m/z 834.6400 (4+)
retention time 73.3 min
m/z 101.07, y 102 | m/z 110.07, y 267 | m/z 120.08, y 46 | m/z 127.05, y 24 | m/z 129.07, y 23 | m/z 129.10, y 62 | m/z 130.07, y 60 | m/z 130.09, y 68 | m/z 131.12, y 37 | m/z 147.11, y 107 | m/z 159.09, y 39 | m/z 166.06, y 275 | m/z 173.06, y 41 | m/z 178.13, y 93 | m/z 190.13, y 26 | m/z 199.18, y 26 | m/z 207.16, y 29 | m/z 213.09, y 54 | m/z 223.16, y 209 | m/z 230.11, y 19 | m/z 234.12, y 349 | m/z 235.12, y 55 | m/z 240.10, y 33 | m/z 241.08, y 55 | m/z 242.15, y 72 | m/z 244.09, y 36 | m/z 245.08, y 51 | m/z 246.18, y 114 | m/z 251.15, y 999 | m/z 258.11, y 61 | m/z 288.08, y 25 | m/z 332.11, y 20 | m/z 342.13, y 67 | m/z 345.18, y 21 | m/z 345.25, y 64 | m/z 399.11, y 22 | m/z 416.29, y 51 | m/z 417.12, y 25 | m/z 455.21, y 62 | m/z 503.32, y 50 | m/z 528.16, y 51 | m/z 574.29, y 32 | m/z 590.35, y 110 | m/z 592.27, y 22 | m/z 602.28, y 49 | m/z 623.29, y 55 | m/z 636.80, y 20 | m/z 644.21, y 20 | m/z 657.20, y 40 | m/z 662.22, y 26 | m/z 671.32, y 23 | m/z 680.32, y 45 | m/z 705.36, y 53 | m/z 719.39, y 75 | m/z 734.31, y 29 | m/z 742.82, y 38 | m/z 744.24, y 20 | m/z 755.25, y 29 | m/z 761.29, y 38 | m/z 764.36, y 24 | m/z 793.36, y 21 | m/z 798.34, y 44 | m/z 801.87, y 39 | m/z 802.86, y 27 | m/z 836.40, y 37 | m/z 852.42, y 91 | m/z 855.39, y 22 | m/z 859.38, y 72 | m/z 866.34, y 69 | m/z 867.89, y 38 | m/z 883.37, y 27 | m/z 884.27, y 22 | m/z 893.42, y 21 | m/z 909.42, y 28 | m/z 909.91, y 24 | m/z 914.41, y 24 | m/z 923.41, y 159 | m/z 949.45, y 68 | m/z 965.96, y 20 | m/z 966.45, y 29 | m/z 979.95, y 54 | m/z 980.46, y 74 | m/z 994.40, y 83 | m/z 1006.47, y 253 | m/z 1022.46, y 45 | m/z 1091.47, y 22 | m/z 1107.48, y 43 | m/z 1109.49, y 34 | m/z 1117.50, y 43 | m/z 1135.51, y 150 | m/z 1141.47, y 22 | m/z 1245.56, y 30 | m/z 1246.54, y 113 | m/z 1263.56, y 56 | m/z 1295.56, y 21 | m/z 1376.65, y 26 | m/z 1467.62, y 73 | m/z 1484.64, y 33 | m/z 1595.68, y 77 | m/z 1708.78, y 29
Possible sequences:
1. LHPDELFPHGESWGDQLLQEGDDESSAVVK via the M+1 peak (probable)
Mods: none; Elemental formula: C146H216N38O52; Share of listed intensity explained: 66%; Bond coverage: 21 of 29; Protein's organism: Homo sapiens
Peak annotations: 251.15 [b2+], 110.07 [Imm-H], 1006.47 [y10+], 223.16 [a2+], 923.41 [b16++], 1135.51 [y11+], 246.18 [y2+], 1246.54 [y12-NH3+], 590.35 [y6+], 147.11 [y1+], 101.07 [Imm-Q], 852.42 [b7+], 719.39 [y7+], 980.46 [b17++ 13C], 859.38 [b15++], 242.15 [internal-QL], 130.09 [y1-NH3+], 949.45 [y9+], 342.13 [internal-PDE], 345.25 [y3+], 455.21 [internal-PDEL], 129.10 [y1-H2O+], 258.11 [internal-QE], 1263.56 [y12+], 623.29 [y12-H2O++], 213.09 [internal-PD], 979.95 [b17++], 705.36 [b6+], 416.29 [y4+], 245.08 [internal-DE], 503.32 [y5+], 602.28 [internal-PDELF], 120.08 [Imm-F], 680.32 [b12++], 1117.50 [y11-H2O+], 173.06 [internal-GD], 159.09 [Imm-W], 801.87 [b14++], 244.09 [internal-DQ], 240.10 [internal-QE-H2O], 1245.56 [y12-H2O+], 1376.65 [y13+], 417.12 [internal-EGDD], 288.08 [internal-GDD], 914.41 [b16-H2O++], 764.36 [b13-H2O++], 671.32 [b12-H2O++], 592.27 [b5+], 345.18 [internal-SSAV], 636.80 [b11++], 332.11 [internal-DES], 230.11 [internal-QE-CO]

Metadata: Species of origin: Homo sapiens. Conditions of this sample: material: cell culture supernatant; extract: secreted protein fraction; treatment: interleukin 1-beta; method: data-dependent LC-MS/MS, Q Exactive, label-free. MS/MS fragmentation: HCD.